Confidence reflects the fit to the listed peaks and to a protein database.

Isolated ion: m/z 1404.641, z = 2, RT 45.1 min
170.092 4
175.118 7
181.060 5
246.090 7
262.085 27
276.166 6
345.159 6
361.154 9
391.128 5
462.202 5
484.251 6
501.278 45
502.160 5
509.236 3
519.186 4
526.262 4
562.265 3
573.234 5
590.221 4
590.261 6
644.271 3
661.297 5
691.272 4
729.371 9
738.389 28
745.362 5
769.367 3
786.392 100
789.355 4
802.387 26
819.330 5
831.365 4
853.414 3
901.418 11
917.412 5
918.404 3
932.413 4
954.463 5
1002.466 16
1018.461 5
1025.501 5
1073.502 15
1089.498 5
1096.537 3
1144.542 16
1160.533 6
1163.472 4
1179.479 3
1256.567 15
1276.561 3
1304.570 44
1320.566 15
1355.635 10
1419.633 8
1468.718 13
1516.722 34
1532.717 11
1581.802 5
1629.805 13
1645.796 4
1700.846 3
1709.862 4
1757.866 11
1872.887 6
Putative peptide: NM(ox)VTGAAQM(ox)DGAILVC(cam)AATDGPMPQTR
Posterior probability: 0.99
Modifications: oxidation on M2, oxidation on M9 and carbamidomethylation on C16
Elemental formula: C113H190N34O41S4
Monoisotopic mass: 2807.2711 Da
Share of listed intensity explained: 63%
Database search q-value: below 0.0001
Protein: Elongation factor Tu (tuf, A0A2G9IHV0)
Residues: 93-119
Taxon: Prevotella intermedia
Measured neutral mass: 2807.267 Da
Order not fixed by the main ion series: N1-M2, G5-A6, L14-V15, P22-M23, P24-Q25
Fragment annotation:
175.118  y1
262.085  b2
276.166  y2
361.154  b3
391.128  internal-QM(ox)D
462.202  b4
484.251  y4-NH3
501.278  y4
526.262  b6-CH4SO
562.265  a6
573.234  b6-NH3
590.261  b6
644.271  b7-NH3
661.297  b7
729.371  y6
769.367  y7-NH3
786.392  y7
789.355  b8
901.418  y8
1002.466  y9
1073.502  y10
1144.542  y11
1179.479  b12
1304.570  y12
1516.722  y14
1629.805  y15
1700.846  y16
1757.866  y17
1872.887  y18

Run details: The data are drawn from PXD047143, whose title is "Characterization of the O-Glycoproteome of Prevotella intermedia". Biological source: Prevotella intermedia ATCC 25611 = DSM 20706. Experimental condition: strain: ATCC 25611. Proteins were cut into peptides with trypsin. MS/MS acquired on Orbitrap Fusion Lumos.